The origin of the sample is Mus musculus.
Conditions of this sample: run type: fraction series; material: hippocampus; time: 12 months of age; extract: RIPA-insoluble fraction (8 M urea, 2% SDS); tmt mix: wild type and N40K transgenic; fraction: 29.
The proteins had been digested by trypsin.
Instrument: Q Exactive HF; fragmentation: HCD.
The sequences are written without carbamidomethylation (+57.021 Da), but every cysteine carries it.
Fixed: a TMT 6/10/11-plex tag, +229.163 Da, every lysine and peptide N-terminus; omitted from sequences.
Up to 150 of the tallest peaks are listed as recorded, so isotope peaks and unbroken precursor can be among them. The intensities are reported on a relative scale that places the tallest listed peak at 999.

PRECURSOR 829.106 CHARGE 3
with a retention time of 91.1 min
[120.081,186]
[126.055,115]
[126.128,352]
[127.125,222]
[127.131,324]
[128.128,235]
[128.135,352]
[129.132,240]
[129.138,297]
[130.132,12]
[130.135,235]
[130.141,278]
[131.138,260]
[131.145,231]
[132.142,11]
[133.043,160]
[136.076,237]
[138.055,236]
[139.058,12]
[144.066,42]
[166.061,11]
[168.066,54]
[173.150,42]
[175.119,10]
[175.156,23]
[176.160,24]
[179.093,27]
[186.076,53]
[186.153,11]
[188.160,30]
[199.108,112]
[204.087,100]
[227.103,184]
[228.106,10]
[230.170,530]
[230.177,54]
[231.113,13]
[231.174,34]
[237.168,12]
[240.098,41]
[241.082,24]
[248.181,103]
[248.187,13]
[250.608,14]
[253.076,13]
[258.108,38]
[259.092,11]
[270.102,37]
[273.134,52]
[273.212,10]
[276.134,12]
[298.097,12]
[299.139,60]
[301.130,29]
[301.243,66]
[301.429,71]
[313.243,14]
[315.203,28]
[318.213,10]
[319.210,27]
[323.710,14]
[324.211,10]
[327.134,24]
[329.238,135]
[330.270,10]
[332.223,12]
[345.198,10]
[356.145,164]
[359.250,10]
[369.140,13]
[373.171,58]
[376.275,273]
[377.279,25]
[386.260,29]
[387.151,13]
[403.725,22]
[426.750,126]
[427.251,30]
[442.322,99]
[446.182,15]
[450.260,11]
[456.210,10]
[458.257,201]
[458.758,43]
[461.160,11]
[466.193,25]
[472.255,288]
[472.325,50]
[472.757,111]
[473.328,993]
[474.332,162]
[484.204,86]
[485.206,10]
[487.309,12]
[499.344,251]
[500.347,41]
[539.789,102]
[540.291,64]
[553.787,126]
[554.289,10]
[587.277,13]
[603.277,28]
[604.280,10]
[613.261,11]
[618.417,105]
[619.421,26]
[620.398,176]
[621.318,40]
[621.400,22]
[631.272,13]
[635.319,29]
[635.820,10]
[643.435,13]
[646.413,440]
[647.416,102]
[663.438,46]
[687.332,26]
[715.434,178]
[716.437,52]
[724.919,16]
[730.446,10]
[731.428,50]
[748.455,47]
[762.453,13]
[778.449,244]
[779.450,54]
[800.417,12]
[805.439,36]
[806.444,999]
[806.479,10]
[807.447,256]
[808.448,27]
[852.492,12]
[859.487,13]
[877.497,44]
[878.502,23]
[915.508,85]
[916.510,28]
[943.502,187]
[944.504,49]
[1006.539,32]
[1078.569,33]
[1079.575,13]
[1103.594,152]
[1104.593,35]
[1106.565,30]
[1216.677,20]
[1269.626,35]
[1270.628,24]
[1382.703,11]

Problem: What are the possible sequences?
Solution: VLGFCHYYLPEEQFPK
Est. probability: 0.99

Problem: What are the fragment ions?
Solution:
120.081 imm F
126.128 tag reporter
127.125 tag reporter
127.131 tag reporter
128.128 tag reporter
128.135 tag reporter
129.132 tag reporter
129.138 tag reporter
130.132 tag reporter
130.135 tag reporter
130.141 tag reporter
131.138 tag reporter
131.145 tag reporter
132.142 tag reporter M+1
133.043 imm C(cam)
136.076 imm Y
199.108 PE-CO internal
227.103 PE internal
228.106 PE internal M+1
230.170 intact tag
231.174 intact tag M+1
237.168 y(2)++
240.098 EQ-H2O internal
241.082 EE-H2O internal
258.108 EQ internal
259.092 EE internal
270.102 CH-CO internal
273.134 HY-CO internal
276.134 QF internal
298.097 CH internal
299.139 YY-CO internal
301.130 HY internal
301.243 a(1)+
327.134 YY internal
329.238 b(1)+
356.145 PEE internal
359.250 y(1)-NH3+
369.140 EEQ-H2O internal
376.275 y(1)+
377.279 y(1)+ M+1
387.151 EEQ internal
442.322 b(2)+
461.160 CHY internal
472.255 b(6)++
472.757 b(6)++ M+1
473.328 y(2)+
474.332 y(2)+ M+1
484.204 PEEQ internal
485.206 PEEQ internal M+1
499.344 b(3)+
500.347 b(3)+ M+1
553.787 b(7)++
554.289 b(7)++ M+1
618.417 a(4)+
619.421 a(4)+ M+1
620.398 y(3)+
621.400 y(3)+ M+1
631.272 PEEQF internal
635.319 b(8)++
635.820 b(8)++ M+1
646.413 b(4)+
647.416 b(4)+ M+1
730.446 y(4)-H2O+
731.428 y(4)-NH3+
748.455 y(4)+
778.449 a(5)+
779.450 a(5)+ M+1
806.444 b(5)+
807.447 b(5)+ M+1
808.448 b(5)+ M+2
859.487 y(5)-H2O+
877.497 y(5)+
878.502 y(5)+ M+1
915.508 a(6)+
916.510 a(6)+ M+1
943.502 b(6)+
944.504 b(6)+ M+1
1006.539 y(6)+
1078.569 a(7)+
1079.575 a(7)+ M+1
1103.594 y(7)+
1104.593 y(7)+ M+1
1106.565 b(7)+
1216.677 y(8)+
1269.626 b(8)+
1270.628 b(8)+ M+1
1382.703 b(9)+

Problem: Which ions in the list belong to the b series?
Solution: b1, b2, b3, b4, b5, b6, b7, b8 and b9.

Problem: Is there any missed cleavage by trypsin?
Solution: The peptide contains none.

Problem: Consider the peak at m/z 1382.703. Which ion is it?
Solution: That's b(9)+ at m/z 1382.703, in other words the first 9 residues (VLGFCHYYL), charge 1+.

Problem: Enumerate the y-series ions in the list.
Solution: y1, y2, y3, y4, y5, y6, y7 and y8.